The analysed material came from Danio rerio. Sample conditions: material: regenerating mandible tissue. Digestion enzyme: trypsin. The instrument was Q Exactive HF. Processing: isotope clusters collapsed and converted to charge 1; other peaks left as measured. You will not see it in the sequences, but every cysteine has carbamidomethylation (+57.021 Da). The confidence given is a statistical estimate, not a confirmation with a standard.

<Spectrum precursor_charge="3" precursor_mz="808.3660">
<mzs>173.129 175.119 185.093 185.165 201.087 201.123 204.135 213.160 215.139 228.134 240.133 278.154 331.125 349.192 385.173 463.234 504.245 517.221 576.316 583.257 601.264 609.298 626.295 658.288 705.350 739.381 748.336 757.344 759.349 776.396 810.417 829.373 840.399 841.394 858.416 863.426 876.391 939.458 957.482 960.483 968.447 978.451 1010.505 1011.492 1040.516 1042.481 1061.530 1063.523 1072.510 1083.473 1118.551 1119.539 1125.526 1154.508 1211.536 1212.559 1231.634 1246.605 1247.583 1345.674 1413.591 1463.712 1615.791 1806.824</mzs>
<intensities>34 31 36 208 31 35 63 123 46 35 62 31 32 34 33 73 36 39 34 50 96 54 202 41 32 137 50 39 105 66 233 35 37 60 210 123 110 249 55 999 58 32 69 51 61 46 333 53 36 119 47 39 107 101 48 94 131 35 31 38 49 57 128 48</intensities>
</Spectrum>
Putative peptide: GTVVDHPDFDAGSDAEALYNAMK
ID confidence: 99%
Other candidates: nothing close
Precursor mass error: +0.6 ppm; Share of listed intensity explained: 30%; Bond coverage: 14 of 22; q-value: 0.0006; From protein: Annexin (anxa6, A8KBY8); Taxon: Danio rerio; Measured neutral mass: 2422.076 Da
Peak identities:
b3-H2O	240.133
y2	278.154
int DAGS	331.125
y3	349.192
y4	463.234
b6	609.298
y5	626.295
y6	739.381
y7	810.417
y8	939.458
b9	968.447
y9	1010.505
b10	1083.473
y10	1125.526
b11	1154.508
b12	1211.536
y11	1212.559
b14	1413.591